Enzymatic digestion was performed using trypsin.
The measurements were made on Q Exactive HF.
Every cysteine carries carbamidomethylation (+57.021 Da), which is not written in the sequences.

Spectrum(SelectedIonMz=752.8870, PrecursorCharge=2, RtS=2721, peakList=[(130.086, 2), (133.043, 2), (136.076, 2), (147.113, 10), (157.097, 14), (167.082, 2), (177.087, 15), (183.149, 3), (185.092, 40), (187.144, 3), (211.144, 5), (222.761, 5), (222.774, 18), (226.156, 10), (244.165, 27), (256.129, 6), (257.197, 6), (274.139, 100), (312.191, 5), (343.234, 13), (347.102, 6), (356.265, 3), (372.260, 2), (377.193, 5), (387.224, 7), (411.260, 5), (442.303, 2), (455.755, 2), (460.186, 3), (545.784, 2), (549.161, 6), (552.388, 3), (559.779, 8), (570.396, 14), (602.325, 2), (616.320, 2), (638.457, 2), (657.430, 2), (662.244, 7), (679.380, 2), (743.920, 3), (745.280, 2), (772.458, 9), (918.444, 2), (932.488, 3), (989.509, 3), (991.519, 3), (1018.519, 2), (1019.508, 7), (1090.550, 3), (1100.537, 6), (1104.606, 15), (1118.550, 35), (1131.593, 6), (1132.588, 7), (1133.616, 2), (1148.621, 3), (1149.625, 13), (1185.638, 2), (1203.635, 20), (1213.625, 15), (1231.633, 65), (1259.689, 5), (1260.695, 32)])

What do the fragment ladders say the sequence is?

Charge 2+ and m/z 752.8870 put the neutral mass of the precursor at 1503.759 Da.

y series read C-terminus first; origin at water plus a proton (19.018):
y2 177.087: +158.069 = a gap (could be A + S, or G + T, in either order)
y3 274.139: +97.052 = P
y4 387.224: +113.085 = L/I
Interval from the last y ion to the full peptide (MH+): 1117.54 = a gap, not read here

Reading from the N-terminal end, the b series starts at a proton (1.007):
b2 257.197: +256.190 = maybe K + K
b3 356.265: +99.068 = V
b5 570.396: +214.131 = a gap (could be L/I + T, in either order)
b6 657.430: +87.034 = S
b7 772.458: +115.028 = D
b8 932.488: +160.030 = C(+57.02)
b9 989.509: +57.021 = G
b10 1118.550: +129.041 = E
b11 1231.633: +113.083 = L/I
End of the b ladder to MH+ - H2O: 255.12 = a gap, not read here

The steps fix <256.190>V<214.131>SDCGELP<158.069>, where a mass stands for residues that they leave open. L stands for leucine or isoleucine, which have the same mass.

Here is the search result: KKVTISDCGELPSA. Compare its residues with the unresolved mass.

256.190 Da is KK, whose residues add up to 256.190.
214.131 Da is TI, whose residues add up to 214.132.
158.069 Da is SA, whose residues add up to 158.069.
Total: 1503.760 Da calculated, 1503.759 Da from the precursor.

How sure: 99%
Interpreted peaks: {"133.04": "immonium C(cam)", "157.10": "internal PS-CO", "167.08": "internal PS-H2O", "177.09": "y2", "183.15": "internal LP-CO", "185.09": "internal PS", "211.14": "internal LP", "256.13": "y3-H2O", "257.20": "b2", "274.14": "y3", "347.10": "internal CGE", "356.27": "b3", "387.22": "y4", "442.30": "internal KVTI", "460.19": "internal CGEL", "552.39": "b5-H2O", "559.78": "b10++", "570.40": "b5", "616.32": "b11++", "657.43": "b6", "772.46": "b7", "932.49": "b8", "989.51": "b9", "1090.55": "a10", "1100.54": "b10-H2O", "1118.55": "b10", "1203.64": "a11", "1213.63": "b11-H2O", "1231.63": "b11"}
Likely interfering peptide: YGRPLLGCTIKPK/2 at m/z 751.93, with y1 147.11, y2 244.17, y3 372.26, b3 377.19, b9 1018.52, b10 1131.59, b11 1259.69